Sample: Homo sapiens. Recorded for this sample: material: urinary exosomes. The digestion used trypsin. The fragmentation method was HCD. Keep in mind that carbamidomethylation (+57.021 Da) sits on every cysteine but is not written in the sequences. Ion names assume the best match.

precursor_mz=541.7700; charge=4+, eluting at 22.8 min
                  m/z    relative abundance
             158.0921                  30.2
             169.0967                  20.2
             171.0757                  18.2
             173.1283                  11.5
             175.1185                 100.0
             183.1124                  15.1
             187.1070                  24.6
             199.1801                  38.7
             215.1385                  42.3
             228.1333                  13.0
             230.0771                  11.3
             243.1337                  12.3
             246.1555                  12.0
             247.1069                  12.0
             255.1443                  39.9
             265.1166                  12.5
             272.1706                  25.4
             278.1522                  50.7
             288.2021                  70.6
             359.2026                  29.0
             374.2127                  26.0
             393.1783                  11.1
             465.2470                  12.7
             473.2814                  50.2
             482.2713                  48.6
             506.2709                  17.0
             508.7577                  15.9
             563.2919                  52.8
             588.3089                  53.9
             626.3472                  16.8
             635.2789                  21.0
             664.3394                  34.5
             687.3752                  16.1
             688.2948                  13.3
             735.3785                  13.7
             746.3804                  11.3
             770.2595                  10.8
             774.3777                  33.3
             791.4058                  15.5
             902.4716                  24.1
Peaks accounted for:
y1	175.1185
y5	588.3089
y4	473.2814
b4	482.2713
b6	774.3777
y1-NH3	158.0921
y3	374.2127
b7	902.4716
y6	687.3752
b4-NH3	465.2470
y2	246.1555
a6	746.3804
Candidates:
1) RPLDYEKN[Deamidated]PAYEVDVQAR (prob. 0.85)
2) RPLDYEKNPAYEVDVQAR selected as M+1 (prob. 0.15)
The extra dalton could be deamidation or an isotope peak.
Modified residues: deamidation on N8; Bonds covered: 9 of 17; Measured neutral mass: 2163.051 Da; Order not fixed by the main ion series: R1-D4, Y5-E6, N8-E12